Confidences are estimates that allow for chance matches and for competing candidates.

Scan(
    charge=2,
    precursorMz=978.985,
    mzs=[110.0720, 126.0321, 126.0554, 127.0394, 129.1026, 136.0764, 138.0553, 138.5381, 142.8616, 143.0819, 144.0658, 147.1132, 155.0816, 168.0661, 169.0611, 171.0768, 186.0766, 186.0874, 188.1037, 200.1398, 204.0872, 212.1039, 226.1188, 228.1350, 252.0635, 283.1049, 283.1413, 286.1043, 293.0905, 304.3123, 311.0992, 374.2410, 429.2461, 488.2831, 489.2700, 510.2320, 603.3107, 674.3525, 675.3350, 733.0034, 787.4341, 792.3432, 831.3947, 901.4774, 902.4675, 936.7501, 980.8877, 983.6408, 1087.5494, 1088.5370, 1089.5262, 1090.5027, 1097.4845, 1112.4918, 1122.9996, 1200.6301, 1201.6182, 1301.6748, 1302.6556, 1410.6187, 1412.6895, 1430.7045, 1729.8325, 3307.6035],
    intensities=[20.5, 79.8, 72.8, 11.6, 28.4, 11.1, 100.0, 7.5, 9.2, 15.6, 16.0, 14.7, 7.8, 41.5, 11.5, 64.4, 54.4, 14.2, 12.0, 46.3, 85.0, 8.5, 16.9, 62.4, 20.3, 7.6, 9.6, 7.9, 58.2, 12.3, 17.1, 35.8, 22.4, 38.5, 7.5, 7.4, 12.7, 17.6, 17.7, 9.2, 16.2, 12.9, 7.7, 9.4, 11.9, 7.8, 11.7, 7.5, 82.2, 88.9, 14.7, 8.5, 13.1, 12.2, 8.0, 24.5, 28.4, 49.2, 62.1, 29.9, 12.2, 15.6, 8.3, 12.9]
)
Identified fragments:
147.1132	y1 +K
374.2410	y4 +GGI
488.2831	y5 +N
603.3107	y6 +D
674.3525	y7 +A
787.4341	y8 +I
901.4774	y9 +N
1087.5494	y11 +GE
1200.6301	y12 +L
1301.6748	y13 +T
1430.7045	y14 +Q(deam)
1729.8325	y17 +NGQ
228.1350	b2 +NL
129.1026	y1-H2O
510.2320	b5-NH3
200.1398	a2
1088.5370	y11 iso1
1089.5262	y11 iso2
1201.6182	y12 iso1
Interpretation: NLNGQQ(deam)TLGENIADNGGIK, very low, 35%; else NLNGQQTLGEN(deam)IADNGGIK, very low, 25%; else NLN(deam)GQQTLGENIADNGGIK, very low, 25%
The site of the modification is ambiguous.
Protein's organism: Exaiptasia diaphana

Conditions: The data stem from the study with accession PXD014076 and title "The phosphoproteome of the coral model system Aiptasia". Organism of origin: Exaiptasia diaphana. Conditions of this sample: material: whole anemones; extract: TiO2 phosphopeptide enrichment after high pH fractionation. Digestion enzyme: trypsin. Peaks come from MaxQuant's processed lists, in which most multiply charged fragments are given as 1+.